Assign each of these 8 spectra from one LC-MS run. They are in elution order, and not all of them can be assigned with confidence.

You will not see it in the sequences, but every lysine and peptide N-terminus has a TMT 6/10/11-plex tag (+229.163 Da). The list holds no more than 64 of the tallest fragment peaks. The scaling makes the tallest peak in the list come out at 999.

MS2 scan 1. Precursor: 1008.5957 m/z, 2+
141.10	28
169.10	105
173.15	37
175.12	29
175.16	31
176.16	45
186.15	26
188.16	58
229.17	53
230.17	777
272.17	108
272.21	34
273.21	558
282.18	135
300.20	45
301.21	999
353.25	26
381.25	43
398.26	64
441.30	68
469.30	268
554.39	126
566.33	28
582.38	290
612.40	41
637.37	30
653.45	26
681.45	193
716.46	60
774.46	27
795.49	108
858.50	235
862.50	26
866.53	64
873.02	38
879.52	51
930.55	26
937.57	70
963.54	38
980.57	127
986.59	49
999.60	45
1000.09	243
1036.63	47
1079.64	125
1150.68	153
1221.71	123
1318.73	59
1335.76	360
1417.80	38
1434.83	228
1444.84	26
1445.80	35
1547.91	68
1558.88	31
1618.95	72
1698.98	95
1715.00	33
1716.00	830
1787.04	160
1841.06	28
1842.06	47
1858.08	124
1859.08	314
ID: TNHVIRRLELSVPPR 60%
Interpreted peaks:
141.10	28	?
169.10	105	?
173.15	37	?
175.12	29	y(1)
175.16	31	?
176.16	45	?
186.15	26	?
188.16	58	?
229.17	53	?
230.17	777	tag ion
272.17	108	y(2)
272.21	34	?
273.21	558	?
282.18	135	?
300.20	45	?
301.21	999	?
353.25	26	?
381.25	43	?
398.26	64	?
441.30	68	?
469.30	268	?
554.39	126	?
566.33	28	?
582.38	290	?
612.40	41	?
637.37	30	?
653.45	26	?
681.45	193	?
716.46	60	?
774.46	27	?
795.49	108	?
858.50	235	?
862.50	26	?
866.53	64	?
873.02	38	b(13)++
879.52	51	?
930.55	26	?
937.57	70	?
963.54	38	?
980.57	127	?
986.59	49	?
999.60	45	prec-H2O++
1000.09	243	prec-NH3++
1036.63	47	?
1079.64	125	?
1150.68	153	?
1221.71	123	?
1318.73	59	?
1335.76	360	?
1417.80	38	?
1434.83	228	?
1444.84	26	b(10)-NH3
1445.80	35	?
1547.91	68	?
1558.88	31	?
1618.95	72	?
1698.98	95	?
1715.00	33	?
1716.00	830	?
1787.04	160	?
1841.06	28	?
1842.06	47	b(14)
1858.08	124	?
1859.08	314	?

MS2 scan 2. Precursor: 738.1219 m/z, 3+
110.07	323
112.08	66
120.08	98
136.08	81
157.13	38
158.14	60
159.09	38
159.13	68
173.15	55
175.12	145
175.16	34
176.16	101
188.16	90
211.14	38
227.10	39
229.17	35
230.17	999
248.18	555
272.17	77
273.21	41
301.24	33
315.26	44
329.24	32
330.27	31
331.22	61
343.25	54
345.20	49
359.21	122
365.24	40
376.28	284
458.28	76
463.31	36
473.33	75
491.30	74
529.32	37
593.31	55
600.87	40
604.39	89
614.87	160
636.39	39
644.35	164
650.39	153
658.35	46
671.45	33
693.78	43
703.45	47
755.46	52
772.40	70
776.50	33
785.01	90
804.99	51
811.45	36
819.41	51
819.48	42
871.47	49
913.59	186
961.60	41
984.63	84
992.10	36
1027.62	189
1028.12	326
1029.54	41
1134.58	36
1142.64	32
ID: EVADQVKAPLVLKD 99%
Interpreted peaks:
110.07	323	?
112.08	66	?
120.08	98	?
136.08	81	?
157.13	38	?
158.14	60	?
159.09	38	?
159.13	68	?
173.15	55	?
175.12	145	?
175.16	34	?
176.16	101	?
188.16	90	?
211.14	38	?
227.10	39	?
229.17	35	?
230.17	999	tag ion
248.18	555	?
272.17	77	?
273.21	41	?
301.24	33	?
315.26	44	?
329.24	32	?
330.27	31	?
331.22	61	a(1)
343.25	54	?
345.20	49	?
359.21	122	b(1)
365.24	40	?
376.28	284	?
458.28	76	b(2)
463.31	36	?
473.33	75	?
491.30	74	y(2)
529.32	37	b(3)
593.31	55	?
600.87	40	?
604.39	89	y(3)
614.87	160	b(7)++
636.39	39	?
644.35	164	b(4)
650.39	153	b(8)++
658.35	46	?
671.45	33	y(8)++
693.78	43	?
703.45	47	y(4)
755.46	52	b(10)++
772.40	70	b(5)
776.50	33	y(10)-NH3++
785.01	90	y(10)++
804.99	51	b(11)++
811.45	36	?
819.41	51	?
819.48	42	?
871.47	49	b(6)
913.59	186	y(6)
961.60	41	?
984.63	84	y(7)
992.10	36	?
1027.62	189	?
1028.12	326	?
1029.54	41	?
1134.58	36	?
1142.64	32	?

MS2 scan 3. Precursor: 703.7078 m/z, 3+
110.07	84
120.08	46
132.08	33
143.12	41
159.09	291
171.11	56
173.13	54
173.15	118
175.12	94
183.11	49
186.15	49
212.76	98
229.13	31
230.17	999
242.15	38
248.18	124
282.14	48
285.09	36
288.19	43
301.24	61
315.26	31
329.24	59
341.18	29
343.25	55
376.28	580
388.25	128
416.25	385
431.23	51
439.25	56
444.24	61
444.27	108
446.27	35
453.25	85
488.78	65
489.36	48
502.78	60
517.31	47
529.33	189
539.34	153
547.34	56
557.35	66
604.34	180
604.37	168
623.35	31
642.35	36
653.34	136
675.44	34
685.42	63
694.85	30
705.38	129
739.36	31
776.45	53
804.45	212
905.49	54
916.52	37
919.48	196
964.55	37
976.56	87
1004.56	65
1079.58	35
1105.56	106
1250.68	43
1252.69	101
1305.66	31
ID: RDTTTTVWDTVSATVAR 99%
Interpreted peaks:
110.07	84	?
120.08	46	?
132.08	33	?
143.12	41	?
159.09	291	immonium W
171.11	56	?
173.13	54	?
173.15	118	?
175.12	94	y(1)
183.11	49	?
186.15	49	?
212.76	98	?
229.13	31	y(2)-NH3
230.17	999	tag ion
242.15	38	b(2)-H2O++
248.18	124	?
282.14	48	?
285.09	36	?
288.19	43	?
301.24	61	?
315.26	31	?
329.24	59	?
341.18	29	?
343.25	55	?
376.28	580	?
388.25	128	?
416.25	385	?
431.23	51	?
439.25	56	?
444.24	61	b(6)-H2O++
444.27	108	?
446.27	35	y(4)
453.25	85	b(6)++
488.78	65	?
489.36	48	?
502.78	60	b(7)++
517.31	47	y(5)
529.33	189	?
539.34	153	?
547.34	56	?
557.35	66	?
604.34	180	y(6)
604.37	168	?
623.35	31	?
642.35	36	?
653.34	136	b(9)++
675.44	34	?
685.42	63	?
694.85	30	b(10)-H2O++
705.38	129	?
739.36	31	?
776.45	53	?
804.45	212	?
905.49	54	b(6)
916.52	37	?
919.48	196	y(9)
964.55	37	?
976.56	87	a(7)
1004.56	65	b(7)
1079.58	35	?
1105.56	106	y(10)
1250.68	43	?
1252.69	101	?
1305.66	31	b(9)

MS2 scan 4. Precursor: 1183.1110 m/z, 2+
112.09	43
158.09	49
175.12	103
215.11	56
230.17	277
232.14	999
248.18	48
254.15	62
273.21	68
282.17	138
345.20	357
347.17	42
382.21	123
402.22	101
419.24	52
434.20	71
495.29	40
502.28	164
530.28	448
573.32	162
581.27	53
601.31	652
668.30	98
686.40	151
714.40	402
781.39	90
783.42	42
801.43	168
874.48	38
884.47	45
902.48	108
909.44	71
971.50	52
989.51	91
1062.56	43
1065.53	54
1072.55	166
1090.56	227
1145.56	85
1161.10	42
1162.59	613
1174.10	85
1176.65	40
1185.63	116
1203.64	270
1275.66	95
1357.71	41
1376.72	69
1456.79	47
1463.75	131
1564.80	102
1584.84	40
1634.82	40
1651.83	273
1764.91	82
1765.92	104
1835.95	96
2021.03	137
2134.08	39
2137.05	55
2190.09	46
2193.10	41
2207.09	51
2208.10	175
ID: DGQAISTSTLPGVQISFSDGR 99%
Interpreted peaks:
112.09	43	immonium R-NH3
158.09	49	y(1)-NH3
175.12	103	y(1)
215.11	56	y(2)-NH3
230.17	277	tag ion
232.14	999	y(2)
248.18	48	?
254.15	62	int PGV
273.21	68	?
282.17	138	?
345.20	357	b(1)
347.17	42	y(3)
382.21	123	int PGVQ
402.22	101	b(2)
419.24	52	?
434.20	71	y(4)
495.29	40	int PGVQI
502.28	164	a(3)
530.28	448	b(3)
573.32	162	a(4)
581.27	53	y(5)
601.31	652	b(4)
668.30	98	y(6)
686.40	151	a(5)
714.40	402	b(5)
781.39	90	y(7)
783.42	42	b(6)-H2O
801.43	168	b(6)
874.48	38	a(7)
884.47	45	b(7)-H2O
902.48	108	b(7)
909.44	71	y(8)
971.50	52	b(8)-H2O
989.51	91	b(8)
1062.56	43	a(9)
1065.53	54	y(10)
1072.55	166	b(9)-H2O
1090.56	227	b(9)
1145.56	85	y(11)-NH3
1161.10	42	?
1162.59	613	y(11)
1174.10	85	prec-H2O++
1176.65	40	?
1185.63	116	b(10)-H2O
1203.64	270	b(10)
1275.66	95	y(12)
1357.71	41	b(12)
1376.72	69	y(13)
1456.79	47	b(13)
1463.75	131	y(14)
1564.80	102	y(15)
1584.84	40	b(14)
1634.82	40	y(16)-NH3
1651.83	273	y(16)
1764.91	82	y(17)
1765.92	104	y(17) isotope
1835.95	96	y(18)
2021.03	137	y(20)
2134.08	39	b(19)
2137.05	55	?
2190.09	46	?
2193.10	41	?
2207.09	51	?
2208.10	175	?

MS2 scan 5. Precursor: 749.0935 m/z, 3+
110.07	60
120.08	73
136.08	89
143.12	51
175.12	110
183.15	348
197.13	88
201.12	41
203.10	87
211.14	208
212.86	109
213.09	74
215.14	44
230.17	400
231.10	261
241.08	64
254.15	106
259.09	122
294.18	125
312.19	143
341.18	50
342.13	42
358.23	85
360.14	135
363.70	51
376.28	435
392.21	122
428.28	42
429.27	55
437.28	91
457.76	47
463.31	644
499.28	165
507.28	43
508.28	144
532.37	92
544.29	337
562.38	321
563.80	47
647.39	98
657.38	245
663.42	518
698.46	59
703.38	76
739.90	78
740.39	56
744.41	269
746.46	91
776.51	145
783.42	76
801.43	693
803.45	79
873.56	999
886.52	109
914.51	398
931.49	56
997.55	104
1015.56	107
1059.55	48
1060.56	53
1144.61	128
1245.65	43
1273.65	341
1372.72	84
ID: QADLSGITEEVPLTVSK 99%
Interpreted peaks:
110.07	60	?
120.08	73	?
136.08	89	?
143.12	51	?
175.12	110	?
183.15	348	int PL-CO
197.13	88	int VP
201.12	41	int LS
203.10	87	int TE-CO
211.14	208	int PL
212.86	109	?
213.09	74	int TE-H2O
215.14	44	int IT
230.17	400	tag ion
231.10	261	int TE
241.08	64	int EE-H2O
254.15	106	?
259.09	122	int EE
294.18	125	int PLT-H2O
312.19	143	int PLT
341.18	50	?
342.13	42	int TEE-H2O
358.23	85	b(1)
360.14	135	int TEE
363.70	51	?
376.28	435	y(1)
392.21	122	?
428.28	42	y(6)-H2O++
429.27	55	b(2)
437.28	91	y(6)++
457.76	47	?
463.31	644	y(2)
499.28	165	?
507.28	43	?
508.28	144	?
532.37	92	?
544.29	337	b(3)
562.38	321	y(3)
563.80	47	?
647.39	98	?
657.38	245	b(4)
663.42	518	y(4)
698.46	59	?
703.38	76	?
739.90	78	?
740.39	56	?
744.41	269	b(5)
746.46	91	?
776.51	145	y(5)
783.42	76	b(6)-H2O
801.43	693	b(6)
803.45	79	?
873.56	999	y(6)
886.52	109	a(7)
914.51	398	b(7)
931.49	56	?
997.55	104	b(8)-H2O
1015.56	107	b(8)
1059.55	48	?
1060.56	53	?
1144.61	128	b(9)
1245.65	43	a(10)
1273.65	341	b(10)
1372.72	84	b(11)

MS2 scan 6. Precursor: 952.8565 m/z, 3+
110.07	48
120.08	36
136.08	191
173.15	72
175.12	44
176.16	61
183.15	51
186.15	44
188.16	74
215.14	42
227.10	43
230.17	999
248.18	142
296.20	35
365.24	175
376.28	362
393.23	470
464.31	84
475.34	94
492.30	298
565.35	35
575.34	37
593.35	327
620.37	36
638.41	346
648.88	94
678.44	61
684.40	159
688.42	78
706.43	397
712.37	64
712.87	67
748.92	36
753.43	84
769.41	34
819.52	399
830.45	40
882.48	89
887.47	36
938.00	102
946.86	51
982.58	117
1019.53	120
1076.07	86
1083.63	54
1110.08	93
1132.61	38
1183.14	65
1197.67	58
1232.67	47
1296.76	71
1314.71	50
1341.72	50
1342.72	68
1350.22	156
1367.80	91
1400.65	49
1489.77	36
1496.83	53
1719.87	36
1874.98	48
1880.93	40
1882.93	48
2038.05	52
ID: YVTLIYTNYEAGKEDYVK 99%
Interpreted peaks:
110.07	48	?
120.08	36	?
136.08	191	immonium Y
173.15	72	?
175.12	44	?
176.16	61	?
183.15	51	?
186.15	44	?
188.16	74	?
215.14	42	int TL
227.10	43	?
230.17	999	tag ion
248.18	142	?
296.20	35	?
365.24	175	a(1)
376.28	362	y(1)
393.23	470	b(1)
464.31	84	a(2)
475.34	94	y(2)
492.30	298	b(2)
565.35	35	a(3)
575.34	37	b(3)-H2O
593.35	327	b(3)
620.37	36	y(6)++
638.41	346	y(3)
648.88	94	y(7)++
678.44	61	a(4)
684.40	159	y(8)++
688.42	78	b(4)-H2O
706.43	397	b(4)
712.37	64	?
712.87	67	?
748.92	36	y(9)++
753.43	84	y(4)
769.41	34	?
819.52	399	b(5)
830.45	40	y(10)++
882.48	89	y(5)
887.47	36	y(11)++
938.00	102	y(12)++
946.86	51	prec-H2O+++
982.58	117	b(6)
1019.53	120	y(13)++
1076.07	86	y(14)++
1083.63	54	b(7)
1110.08	93	b(15)++
1132.61	38	y(15)++
1183.14	65	y(16)++
1197.67	58	b(8)
1232.67	47	y(17)++
1296.76	71	y(7)
1314.71	50	?
1341.72	50	?
1342.72	68	b(9)-H2O
1350.22	156	?
1367.80	91	y(8)
1400.65	49	?
1489.77	36	b(10)
1496.83	53	y(9)
1719.87	36	?
1874.98	48	y(12)
1880.93	40	?
1882.93	48	?
2038.05	52	y(13)

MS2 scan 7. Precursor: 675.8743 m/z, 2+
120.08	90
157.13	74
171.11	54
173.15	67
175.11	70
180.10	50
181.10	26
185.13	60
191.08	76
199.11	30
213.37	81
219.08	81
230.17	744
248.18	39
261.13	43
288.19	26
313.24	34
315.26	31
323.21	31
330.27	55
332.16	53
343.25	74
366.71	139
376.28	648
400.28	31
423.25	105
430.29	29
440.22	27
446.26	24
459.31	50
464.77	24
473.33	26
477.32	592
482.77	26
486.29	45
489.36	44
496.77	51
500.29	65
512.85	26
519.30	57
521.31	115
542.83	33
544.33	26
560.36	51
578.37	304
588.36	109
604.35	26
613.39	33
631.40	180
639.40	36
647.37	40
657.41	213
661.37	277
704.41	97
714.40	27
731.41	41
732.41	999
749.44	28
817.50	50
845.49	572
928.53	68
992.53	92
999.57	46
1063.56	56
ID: ISSSGALM(+15.99)ALGV 99%
Interpreted peaks:
120.08	90	?
157.13	74	?
171.11	54	?
173.15	67	?
175.11	70	y(2)
180.10	50	?
181.10	26	?
185.13	60	?
191.08	76	?
199.11	30	?
213.37	81	?
219.08	81	?
230.17	744	tag ion
248.18	39	?
261.13	43	?
288.19	26	y(3)
313.24	34	?
315.26	31	a(1)
323.21	31	?
330.27	55	?
332.16	53	int ALM(+15.99)
343.25	74	b(1)
366.71	139	?
376.28	648	?
400.28	31	?
423.25	105	?
430.29	29	b(2)
440.22	27	?
446.26	24	?
459.31	50	?
464.77	24	?
473.33	26	?
477.32	592	?
482.77	26	?
486.29	45	?
489.36	44	?
496.77	51	?
500.29	65	?
512.85	26	?
519.30	57	?
521.31	115	?
542.83	33	?
544.33	26	?
560.36	51	?
578.37	304	?
588.36	109	?
604.35	26	b(4)
613.39	33	?
631.40	180	?
639.40	36	?
647.37	40	?
657.41	213	?
661.37	277	b(5)
704.41	97	a(6)
714.40	27	b(6)-H2O
731.41	41	?
732.41	999	b(6)
749.44	28	?
817.50	50	a(7)
845.49	572	b(7)
928.53	68	b(8)-CH4SO
992.53	92	b(8)
999.57	46	b(9)-CH4SO
1063.56	56	b(9)

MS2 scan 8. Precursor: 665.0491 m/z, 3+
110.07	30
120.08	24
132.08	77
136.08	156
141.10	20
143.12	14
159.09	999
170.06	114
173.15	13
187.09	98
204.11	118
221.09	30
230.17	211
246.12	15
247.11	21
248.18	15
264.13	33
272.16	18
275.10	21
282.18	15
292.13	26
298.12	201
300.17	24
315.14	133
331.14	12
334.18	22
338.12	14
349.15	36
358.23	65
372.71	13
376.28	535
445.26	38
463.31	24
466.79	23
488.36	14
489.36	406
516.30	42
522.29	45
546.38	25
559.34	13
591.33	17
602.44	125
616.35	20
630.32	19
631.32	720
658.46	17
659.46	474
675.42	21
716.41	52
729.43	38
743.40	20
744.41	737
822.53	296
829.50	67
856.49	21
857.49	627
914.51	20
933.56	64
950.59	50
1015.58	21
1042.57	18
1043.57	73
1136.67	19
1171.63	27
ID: QSADLIWQYGLLK 99%
Interpreted peaks:
110.07	30	?
120.08	24	?
132.08	77	?
136.08	156	immonium Y
141.10	20	?
143.12	14	?
159.09	999	immonium W
170.06	114	?
173.15	13	?
187.09	98	?
204.11	118	?
221.09	30	int YG
230.17	211	tag ion
246.12	15	?
247.11	21	?
248.18	15	?
264.13	33	int QY-CO
272.16	18	?
275.10	21	?
282.18	15	?
292.13	26	int QY
298.12	201	?
300.17	24	int IW
315.14	133	int WQ
331.14	12	?
334.18	22	int YGL
338.12	14	?
349.15	36	int QYG
358.23	65	b(1)
372.71	13	?
376.28	535	y(1)
445.26	38	b(2)
463.31	24	?
466.79	23	?
488.36	14	?
489.36	406	y(2)
516.30	42	b(3)
522.29	45	?
546.38	25	?
559.34	13	?
591.33	17	?
602.44	125	y(3)
616.35	20	?
630.32	19	?
631.32	720	b(4)
658.46	17	?
659.46	474	y(4)
675.42	21	?
716.41	52	a(5)
729.43	38	?
743.40	20	?
744.41	737	b(5)
822.53	296	y(5)
829.50	67	a(6)
856.49	21	?
857.49	627	b(6)
914.51	20	?
933.56	64	y(6)-NH3
950.59	50	y(6)
1015.58	21	a(7)
1042.57	18	?
1043.57	73	b(7)
1136.67	19	y(7)
1171.63	27	b(8)

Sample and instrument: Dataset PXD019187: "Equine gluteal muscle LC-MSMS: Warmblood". Species: Equus caballus. Recorded for this sample: strain: Warmblood; material: gluteus medius muscle; mixed groups: myofibrillar myopathy and control horses in one TMT10 set; extract: RIPA buffer protein extract, tryptic peptides. Protein digestion was performed with trypsin. The mass spectrometer used for acquisition was Q Exactive HF.